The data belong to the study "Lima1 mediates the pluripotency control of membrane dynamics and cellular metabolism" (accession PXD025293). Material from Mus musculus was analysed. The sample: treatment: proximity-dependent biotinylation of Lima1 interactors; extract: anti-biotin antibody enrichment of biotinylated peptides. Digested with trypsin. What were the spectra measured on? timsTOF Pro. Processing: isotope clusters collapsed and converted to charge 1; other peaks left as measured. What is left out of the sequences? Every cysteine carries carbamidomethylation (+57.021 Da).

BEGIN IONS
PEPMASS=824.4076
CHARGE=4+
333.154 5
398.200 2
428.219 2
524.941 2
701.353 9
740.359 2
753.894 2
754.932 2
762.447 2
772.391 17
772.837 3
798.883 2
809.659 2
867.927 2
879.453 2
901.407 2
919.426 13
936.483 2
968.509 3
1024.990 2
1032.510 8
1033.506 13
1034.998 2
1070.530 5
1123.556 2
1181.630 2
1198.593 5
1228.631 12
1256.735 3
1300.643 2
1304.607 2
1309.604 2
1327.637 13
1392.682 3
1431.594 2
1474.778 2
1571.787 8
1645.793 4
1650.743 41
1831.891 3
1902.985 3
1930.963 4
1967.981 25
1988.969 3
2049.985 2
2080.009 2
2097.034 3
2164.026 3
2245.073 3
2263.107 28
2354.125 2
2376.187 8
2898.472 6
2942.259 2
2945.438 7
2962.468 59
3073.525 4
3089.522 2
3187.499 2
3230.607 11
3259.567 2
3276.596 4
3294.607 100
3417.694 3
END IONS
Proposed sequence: GFQPSRPTAQQEPDGKPASSPVIM[Oxidation]ASQTTHK, 0.90
Molecular formula: C140H224N42O48S | Calculated mass: 3293.6099 Da | Error: -2.6 ppm | Explained intensity: 70% | Bond coverage: 11 of 30 | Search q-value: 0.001
Fragment ions: p (3294.61); y28 (2962.47); b22 (2263.11); y19 (1967.98); y7 (772.39); y8 (919.43); b12 (1327.64); y11 (1228.63); y6 (701.35); y9 (1032.51); b23 (2376.19); y28-NH3 (2945.44); y28-CH4SO (2898.47); b3 (333.15); b10 (1070.53); b11 (1198.59); y29-NH3 (3073.53); y20 (2097.03); b21 (2164.03); y9-CH4SO (968.51); b22-H2O (2245.07); b20-H2O++ (1024.99); internal-PTAQ (398.20); b15++ (798.88); b22-NH3++ (1123.56); y8-H2O (901.41); y20-NH3 (2080.01)